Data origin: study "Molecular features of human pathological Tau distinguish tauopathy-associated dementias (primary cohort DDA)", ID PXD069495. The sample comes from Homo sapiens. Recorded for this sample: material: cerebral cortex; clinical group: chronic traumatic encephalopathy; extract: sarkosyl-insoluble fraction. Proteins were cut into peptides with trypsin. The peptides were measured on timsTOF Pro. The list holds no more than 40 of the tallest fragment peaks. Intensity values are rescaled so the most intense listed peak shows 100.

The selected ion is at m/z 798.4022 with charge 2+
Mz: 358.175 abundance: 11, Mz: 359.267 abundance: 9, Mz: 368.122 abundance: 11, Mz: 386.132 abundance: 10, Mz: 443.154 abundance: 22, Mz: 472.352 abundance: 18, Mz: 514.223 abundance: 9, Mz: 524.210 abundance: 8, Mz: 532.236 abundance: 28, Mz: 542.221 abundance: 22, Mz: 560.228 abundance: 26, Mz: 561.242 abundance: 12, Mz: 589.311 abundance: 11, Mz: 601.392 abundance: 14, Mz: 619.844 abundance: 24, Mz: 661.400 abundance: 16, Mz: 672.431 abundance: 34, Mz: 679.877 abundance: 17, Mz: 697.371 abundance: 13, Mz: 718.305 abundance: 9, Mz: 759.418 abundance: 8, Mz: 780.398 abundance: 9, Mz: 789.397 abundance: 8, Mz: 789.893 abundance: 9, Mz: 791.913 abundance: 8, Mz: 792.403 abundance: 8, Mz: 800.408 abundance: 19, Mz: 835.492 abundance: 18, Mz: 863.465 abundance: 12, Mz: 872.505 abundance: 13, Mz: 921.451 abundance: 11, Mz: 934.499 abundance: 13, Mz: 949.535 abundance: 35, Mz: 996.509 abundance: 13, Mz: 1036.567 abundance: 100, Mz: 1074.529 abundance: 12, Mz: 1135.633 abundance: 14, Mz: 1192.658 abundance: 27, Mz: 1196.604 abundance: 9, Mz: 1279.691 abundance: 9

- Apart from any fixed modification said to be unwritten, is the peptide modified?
  The answer is no.

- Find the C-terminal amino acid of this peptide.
  Lysine (K).

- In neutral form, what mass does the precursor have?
  Evaluating 2 × (m/z − 1.00728) gives 1594.790 Da.

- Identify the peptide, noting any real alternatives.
  SDGGSGVSNYAELIVK
Estimated confidence: very strong

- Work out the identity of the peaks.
  358.175: internal GVSN
359.267: y3
386.132: b5-H2O
443.154: b6-H2O
472.352: y4
532.236: a7
542.221: b7-H2O
560.228: b7
601.392: y5
672.431: y6
697.371: y14(2+)
789.397: parent-H2O(2+)
789.893: parent-NH3(2+)
835.492: y7
949.535: y8
1036.567: y9
1135.633: y10
1192.658: y11
1279.691: y12

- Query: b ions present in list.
  b7.

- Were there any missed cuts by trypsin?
  The peptide contains none.

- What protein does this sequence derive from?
  Receptor-type tyrosine-protein phosphatase T (PTPRT, O14522), residues 271 to 286.

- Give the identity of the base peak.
  Ion y9 is the peak at m/z 1036.567: the last 9 residues (SNYAELIVK), charge 1+.